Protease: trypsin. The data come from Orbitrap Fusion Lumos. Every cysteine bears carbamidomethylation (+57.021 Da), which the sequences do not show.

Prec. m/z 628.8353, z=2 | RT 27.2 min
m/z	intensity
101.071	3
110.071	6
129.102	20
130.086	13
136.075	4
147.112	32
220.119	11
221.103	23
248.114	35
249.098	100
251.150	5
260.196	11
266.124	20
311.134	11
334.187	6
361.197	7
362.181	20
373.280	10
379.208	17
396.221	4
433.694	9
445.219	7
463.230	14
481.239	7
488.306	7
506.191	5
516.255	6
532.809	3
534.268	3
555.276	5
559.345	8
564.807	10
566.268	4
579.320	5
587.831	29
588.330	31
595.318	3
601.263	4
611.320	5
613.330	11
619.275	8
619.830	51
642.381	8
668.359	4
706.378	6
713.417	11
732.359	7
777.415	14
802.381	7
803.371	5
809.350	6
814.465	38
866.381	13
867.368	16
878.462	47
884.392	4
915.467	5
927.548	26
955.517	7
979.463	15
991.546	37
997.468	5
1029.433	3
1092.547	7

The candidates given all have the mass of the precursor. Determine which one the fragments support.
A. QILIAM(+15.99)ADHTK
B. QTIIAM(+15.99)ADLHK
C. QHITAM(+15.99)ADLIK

Answer: C, QHITAM(+15.99)ADLIK.

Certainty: 0.99
Fragment assignments:
- a(1), 101.07
- immonium H, 110.07
- y(1)-H2O, 129.10
- y(1)-NH3, 130.09
- y(1), 147.11
- b(2)-H2O, 248.11
- b(2)-NH3, 249.10
- internal HI, 251.15
- y(2), 260.20
- b(2), 266.12
- b(3)-H2O, 361.20
- b(3)-NH3, 362.18
- y(3), 373.28
- b(3), 379.21
- b(8)-H2O++, 433.69
- b(4)-NH3, 463.23
- y(4), 488.31
- y(10)-CH4SO++, 532.81
- b(5)-NH3, 534.27
- y(5), 559.35
- y(10)++, 564.81
- precursor-H2O++, 619.83
- y(6)-CH4SO, 642.38
- y(6), 706.38
- y(7)-CH4SO, 713.42
- y(7), 777.42
- y(8)-CH4SO, 814.47
- b(8)-H2O, 866.38
- b(8)-NH3, 867.37
- y(8), 878.46
- b(8), 884.39
- y(9)-CH4SO, 927.55
- b(9)-H2O, 979.46
- y(9), 991.55
- b(9), 997.47
- b(10)-H2O, 1092.55